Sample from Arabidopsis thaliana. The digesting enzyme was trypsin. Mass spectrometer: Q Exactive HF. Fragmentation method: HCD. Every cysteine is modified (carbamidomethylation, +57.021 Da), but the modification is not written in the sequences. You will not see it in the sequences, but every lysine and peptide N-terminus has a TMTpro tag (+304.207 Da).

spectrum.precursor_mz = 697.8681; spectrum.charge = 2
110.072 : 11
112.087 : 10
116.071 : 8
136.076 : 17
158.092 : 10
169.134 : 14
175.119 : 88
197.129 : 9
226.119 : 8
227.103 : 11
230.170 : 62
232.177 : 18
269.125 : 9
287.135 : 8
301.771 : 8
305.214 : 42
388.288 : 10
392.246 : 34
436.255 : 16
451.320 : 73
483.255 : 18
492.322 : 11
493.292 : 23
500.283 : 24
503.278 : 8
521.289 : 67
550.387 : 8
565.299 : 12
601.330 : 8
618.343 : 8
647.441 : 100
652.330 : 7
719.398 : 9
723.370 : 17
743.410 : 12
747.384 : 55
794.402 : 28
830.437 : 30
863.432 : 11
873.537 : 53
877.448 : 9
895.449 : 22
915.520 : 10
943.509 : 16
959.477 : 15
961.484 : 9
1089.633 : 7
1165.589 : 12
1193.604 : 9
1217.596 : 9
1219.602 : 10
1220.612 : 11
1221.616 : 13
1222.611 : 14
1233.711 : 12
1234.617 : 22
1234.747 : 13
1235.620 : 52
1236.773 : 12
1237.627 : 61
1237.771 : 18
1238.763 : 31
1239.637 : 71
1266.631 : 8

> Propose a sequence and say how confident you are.
MESAATPVER
Probability: 99%

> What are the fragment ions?
Imm-R-NH3 (112.087), y1-NH3 (158.092), y1 (175.119), y2-NH3 (287.135), intact tag (305.214), b1 (436.255), y4-NH3 (483.255), y4 (500.283), b2 (565.299), y5 (601.330), b3 (652.330), b4 (723.370), y7 (743.410), b5 (794.402), y8 (830.437), b6-H2O (877.448), b6 (895.449), y9 (959.477), b9 (1220.612), b9 isotope (1221.616), b9 2nd isotope (1222.611)
Probable co-eluting peptide: SEPEPVK (2+, m/z 697.41): y1 (451.320), b2 (521.289), y2 (550.387), b3 (618.343), y3 (647.441), b4 (747.384), y5 (873.537), b6 (943.509)